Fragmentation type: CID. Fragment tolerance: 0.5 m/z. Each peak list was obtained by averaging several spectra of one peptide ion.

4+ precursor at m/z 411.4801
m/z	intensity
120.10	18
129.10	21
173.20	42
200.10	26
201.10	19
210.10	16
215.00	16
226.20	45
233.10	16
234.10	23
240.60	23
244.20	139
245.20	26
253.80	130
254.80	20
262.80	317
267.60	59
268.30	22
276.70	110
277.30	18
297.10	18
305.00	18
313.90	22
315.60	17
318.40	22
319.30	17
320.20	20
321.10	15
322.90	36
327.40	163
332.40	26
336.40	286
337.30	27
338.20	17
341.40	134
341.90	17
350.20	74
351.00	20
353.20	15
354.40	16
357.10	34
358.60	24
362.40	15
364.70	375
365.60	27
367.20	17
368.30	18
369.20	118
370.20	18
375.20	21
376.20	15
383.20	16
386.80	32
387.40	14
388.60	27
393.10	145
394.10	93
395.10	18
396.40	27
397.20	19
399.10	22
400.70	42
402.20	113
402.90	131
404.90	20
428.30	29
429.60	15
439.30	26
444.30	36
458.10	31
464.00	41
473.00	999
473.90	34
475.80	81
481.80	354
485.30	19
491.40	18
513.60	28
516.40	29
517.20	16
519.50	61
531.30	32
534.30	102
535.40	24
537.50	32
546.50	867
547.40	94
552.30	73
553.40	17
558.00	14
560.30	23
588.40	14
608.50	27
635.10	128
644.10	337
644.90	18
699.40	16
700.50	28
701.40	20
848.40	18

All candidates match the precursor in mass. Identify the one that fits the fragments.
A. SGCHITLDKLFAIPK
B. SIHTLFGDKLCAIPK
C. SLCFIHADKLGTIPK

Answer B: SIHTLFGDKLCAIPK. How many b and y ions does each candidate match? 11 for A, 26 for B and 13 for C.

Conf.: 99%
Ion assignments: 244.20 y2+ | 357.10 y3+ | 428.30 y4+ | 531.30 y5+ | 386.80 y7++ | 444.30 y8++ | 473.00 y9++ | 546.50 y10++ | 364.70 y10+++ | 402.20 y11+++ | 481.80 y13+++ | 439.30 b4+ | 552.30 b5+ | 276.70 b5++ | 608.50 b11++ | 644.10 b12++ | 700.50 b13++ | 129.10 y1-H2O+ | 475.80 y13-H2O+++ | 534.30 b5-H2O+ | 635.10 b12-H2O++ | 173.20 a2+ | 535.40 b5-H2O+ iso1 | 553.40 b5+ iso1